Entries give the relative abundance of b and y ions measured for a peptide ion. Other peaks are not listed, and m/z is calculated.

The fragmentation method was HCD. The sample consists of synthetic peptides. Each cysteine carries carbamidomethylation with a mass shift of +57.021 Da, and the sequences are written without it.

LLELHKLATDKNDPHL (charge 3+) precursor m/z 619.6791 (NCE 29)
132.102, 0.504 [y1]
227.175, 0.220 [b2]
269.161, 0.187 [y2]
298.145, 0.023 [y5^2]
356.218, 0.145 [b3]
362.193, 0.032 [y6^2]
366.214, 1.000 [y3]
562.291, 0.029 [y10^2]
595.283, 0.037 [y5]
606.361, 0.049 [b5]
626.338, 0.048 [y11^2]
631.877, 0.048 [b11^2]
688.898, 0.037 [b12^2]
694.868, 0.102 [y12^2]
723.378, 0.042 [y6]
734.456, 0.034 [b6]
746.412, 0.942 [b13^2]
751.410, 0.070 [y13^2]
815.931, 0.277 [y14^2]
838.405, 0.046 [y7]
872.473, 0.095 [y15^2]
939.453, 0.037 [y8]
1010.490, 0.056 [y9]
1123.574, 0.046 [y10]

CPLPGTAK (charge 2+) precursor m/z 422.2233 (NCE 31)
147.113, 0.113 [y1]
218.150, 0.072 [y2]
237.140, 0.070 [y5^2]
258.091, 0.072 [b2]
293.682, 0.007 [y6^2]
319.198, 0.041 [y3]
342.208, 0.077 [y7^2]
371.175, 0.360 [b3]
376.219, 0.091 [y4]
473.272, 1.000 [y5]
525.249, 0.008 [b5]
586.356, 0.233 [y6]
626.297, 0.013 [b6]
683.409, 0.158 [y7]
697.334, 0.024 [b7]

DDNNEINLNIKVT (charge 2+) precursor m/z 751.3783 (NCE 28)
120.066, 0.093 [y1]
219.134, 0.292 [y2]
231.061, 0.177 [b2]
345.104, 0.124 [b3]
347.229, 1.000 [y3]
459.147, 0.221 [b4]
460.313, 0.210 [y4]
574.356, 0.375 [y5]
588.190, 0.653 [b5]
636.351, 0.009 [y11^2]
642.315, 0.009 [b11^2]
687.440, 0.170 [y6]
691.849, 0.034 [b12^2]
701.274, 0.157 [b6]
801.483, 0.561 [y7]
815.317, 0.068 [b7]
914.567, 0.416 [y8]
928.401, 0.144 [b8]
1042.444, 0.074 [b9]
1043.609, 0.156 [y9]
1155.528, 0.232 [b10]
1157.652, 0.088 [y10]
1271.695, 0.014 [y11]
1283.623, 0.008 [b11]

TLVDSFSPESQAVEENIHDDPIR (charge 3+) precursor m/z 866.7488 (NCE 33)
175.119, 0.147 [y1]
215.139, 0.838 [b2]
288.203, 0.011 [y2]
314.207, 0.086 [b3]
376.688, 0.017 [y6^2]
385.256, 1.000 [y3]
429.234, 0.058 [b4]
500.283, 0.226 [y4]
516.266, 0.034 [b5]
554.773, 0.014 [y9^2]
615.310, 0.162 [y5]
619.294, 0.030 [y10^2]
668.828, 0.018 [y11^2]
704.347, 0.034 [y12^2]
752.369, 0.310 [y6]
768.376, 0.029 [y13^2]
811.892, 0.097 [y14^2]
865.453, 0.092 [y7]
876.413, 0.037 [y15^2]
924.940, 0.407 [y16^2]
968.456, 0.131 [y17^2]
979.496, 0.132 [y8]
1041.990, 0.028 [y18^2]
1085.506, 0.046 [y19^2]
1108.538, 0.142 [y9]
1143.019, 0.027 [y20^2]
1192.554, 0.027 [y21^2]
1237.581, 0.327 [y10]
1336.649, 0.221 [y11]
1407.686, 0.197 [y12]
1535.745, 0.046 [y13]
1622.777, 0.062 [y14]
1751.819, 0.015 [y15]
1848.872, 0.040 [y16]